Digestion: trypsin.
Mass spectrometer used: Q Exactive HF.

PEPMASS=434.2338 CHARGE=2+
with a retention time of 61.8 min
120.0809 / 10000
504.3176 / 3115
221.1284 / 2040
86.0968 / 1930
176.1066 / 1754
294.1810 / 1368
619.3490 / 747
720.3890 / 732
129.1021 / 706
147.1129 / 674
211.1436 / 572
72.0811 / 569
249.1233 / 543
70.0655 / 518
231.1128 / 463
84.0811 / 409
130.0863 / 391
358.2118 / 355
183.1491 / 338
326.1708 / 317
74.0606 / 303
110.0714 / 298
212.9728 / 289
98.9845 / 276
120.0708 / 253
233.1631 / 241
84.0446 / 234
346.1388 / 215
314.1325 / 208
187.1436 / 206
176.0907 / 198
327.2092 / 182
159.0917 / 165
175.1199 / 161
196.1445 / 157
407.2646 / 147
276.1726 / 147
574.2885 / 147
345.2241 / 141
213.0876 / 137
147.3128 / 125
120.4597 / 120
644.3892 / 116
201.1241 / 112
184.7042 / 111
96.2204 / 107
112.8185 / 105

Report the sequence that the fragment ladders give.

For precursor m/z 434.2338 and charge 2+: neutral mass 866.453 Da.

With water plus a proton (19.018) as the starting point, the y ladder from the C-terminus reads:
y1 147.1129: +128.0951 = K
y2 294.1810: +147.0681 = F
y3 407.2646: +113.0836 = L/I
y4 504.3176: +97.0530 = P
y5 619.3490: +115.0314 = D
y6 720.3890: +101.0400 = T
Difference between MH+ and the last y ion: 147.07 = F

The b-ion series, read from the N-terminus, with a start of 1.007 (one proton):
b2 249.1233: +248.1160 = a gap, perhaps F + T
b? 574.2885: +325.1652 = an open gap
The whole peptide (MH+ - H2O) lies 275.16 above the last b ion, matching a gap, perhaps F + K

The matched peptide is FTDPLFK, calculated mass 866.454 Da. The ladders do not distinguish L from I.

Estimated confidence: firm, 99%
Peaks accounted for:
| m/z | ion |
|---|---|
| 147.1129 | y1 +K |
| 294.1810 | y2 +F |
| 407.2646 | y3 +L |
| 504.3176 | y4 +P |
| 619.3490 | y5 +D |
| 720.3890 | y6 +T |
| 249.1233 | b2 +FT |
| 574.2885 | b5 +DPL |
| 129.1021 | y1-H2O |
| 130.0863 | y1-NH3 |
| 276.1726 | y2-H2O |
| 231.1128 | b2-H2O |
| 346.1388 | b3-H2O |
| 221.1284 | a2 |
| 183.1491 | internal-PL-CO |
| 211.1436 | internal-PL |
| 213.0876 | internal-DP |
| 314.1325 | internal-TDP |
| 326.1708 | internal-DPL |
| 358.2118 | internal-PLF |
| 70.0655 | imm P |
| 74.0606 | imm T |
| 84.0811 | imm K-NH3 |
| 86.0968 | imm L/I |
| 120.0809 | imm F |